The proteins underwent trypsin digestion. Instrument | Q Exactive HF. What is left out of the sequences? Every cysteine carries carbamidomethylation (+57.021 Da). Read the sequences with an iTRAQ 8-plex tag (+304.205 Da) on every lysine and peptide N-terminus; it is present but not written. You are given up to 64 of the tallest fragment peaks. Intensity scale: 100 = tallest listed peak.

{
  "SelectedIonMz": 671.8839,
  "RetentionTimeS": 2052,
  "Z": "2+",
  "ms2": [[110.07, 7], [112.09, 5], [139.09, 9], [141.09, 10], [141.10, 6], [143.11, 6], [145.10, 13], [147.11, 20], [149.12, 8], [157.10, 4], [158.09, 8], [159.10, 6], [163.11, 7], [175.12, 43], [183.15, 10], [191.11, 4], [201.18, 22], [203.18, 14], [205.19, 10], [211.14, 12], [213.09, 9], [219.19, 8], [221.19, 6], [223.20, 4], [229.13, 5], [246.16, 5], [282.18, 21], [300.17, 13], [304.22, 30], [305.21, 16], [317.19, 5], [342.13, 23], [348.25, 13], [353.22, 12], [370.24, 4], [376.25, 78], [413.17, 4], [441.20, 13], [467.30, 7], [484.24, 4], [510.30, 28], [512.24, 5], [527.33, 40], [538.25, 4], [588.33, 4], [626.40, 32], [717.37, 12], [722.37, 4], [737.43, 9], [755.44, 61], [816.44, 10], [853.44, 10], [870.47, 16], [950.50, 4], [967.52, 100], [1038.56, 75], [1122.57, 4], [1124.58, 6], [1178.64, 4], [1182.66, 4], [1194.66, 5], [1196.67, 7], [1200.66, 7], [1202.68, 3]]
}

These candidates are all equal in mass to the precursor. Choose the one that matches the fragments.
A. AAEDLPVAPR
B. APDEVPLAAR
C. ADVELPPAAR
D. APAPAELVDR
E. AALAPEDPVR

Option B, APDEVPLAAR. A count of matched b and y ions gives 3 for A, 12 for B, 5 for C, 4 for D and 3 for E.

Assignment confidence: almost certain, 99%
What each peak is: [(175.12, "y1"), (246.16, "y2"), (317.19, "y3"), (527.33, "y5"), (626.40, "y6"), (755.44, "y7"), (870.47, "y8"), (967.52, "y9"), (376.25, "b1"), (588.33, "b3"), (717.37, "b4"), (816.44, "b5"), (158.09, "y1-NH3"), (229.13, "y2-NH3"), (300.17, "y3-NH3"), (510.30, "y5-NH3"), (737.43, "y7-H2O"), (853.44, "y8-NH3"), (950.50, "y9-NH3"), (348.25, "a1"), (183.15, "internal PL-CO"), (211.14, "internal PL"), (213.09, "internal PD"), (282.18, "internal PLA"), (342.13, "internal PDE"), (353.22, "internal PLAA"), (441.20, "internal PDEV"), (538.25, "internal PDEVP"), (112.09, "Imm-R-NH3")]